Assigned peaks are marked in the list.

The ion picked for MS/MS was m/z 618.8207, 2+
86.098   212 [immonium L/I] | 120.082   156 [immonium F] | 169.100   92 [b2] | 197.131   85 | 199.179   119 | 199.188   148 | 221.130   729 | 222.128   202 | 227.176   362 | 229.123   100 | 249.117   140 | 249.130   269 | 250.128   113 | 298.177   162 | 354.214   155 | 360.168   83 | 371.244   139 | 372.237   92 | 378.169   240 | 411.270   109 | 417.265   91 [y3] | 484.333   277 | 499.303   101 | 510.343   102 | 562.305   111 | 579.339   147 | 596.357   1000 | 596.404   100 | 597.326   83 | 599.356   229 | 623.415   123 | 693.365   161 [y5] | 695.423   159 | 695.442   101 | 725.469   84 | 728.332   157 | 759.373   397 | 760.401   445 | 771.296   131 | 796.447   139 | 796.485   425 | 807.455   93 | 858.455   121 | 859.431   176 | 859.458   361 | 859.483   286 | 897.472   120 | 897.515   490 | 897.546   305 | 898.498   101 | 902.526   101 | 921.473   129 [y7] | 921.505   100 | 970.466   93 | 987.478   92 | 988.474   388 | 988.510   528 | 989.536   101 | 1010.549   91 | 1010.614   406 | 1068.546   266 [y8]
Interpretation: APFDLFENRK
Probability: 90%
PTMs: none
Chemical formula: C57H85N15O16
Calculated monoisotopic mass: 1235.6299 Da
Precursor error: -2.4 ppm
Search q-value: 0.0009
Protein: Heat shock protein HSP 90-alpha (HSP90AA1, P07900)
Species: Homo sapiens
Order taken from the database: A1-P2, D4-L5, F6-E7, N8-K10

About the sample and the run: Sampled organism(s): Homo sapiens. The proteins had been digested by trypsin. Spectrometer: TripleTOF 5600.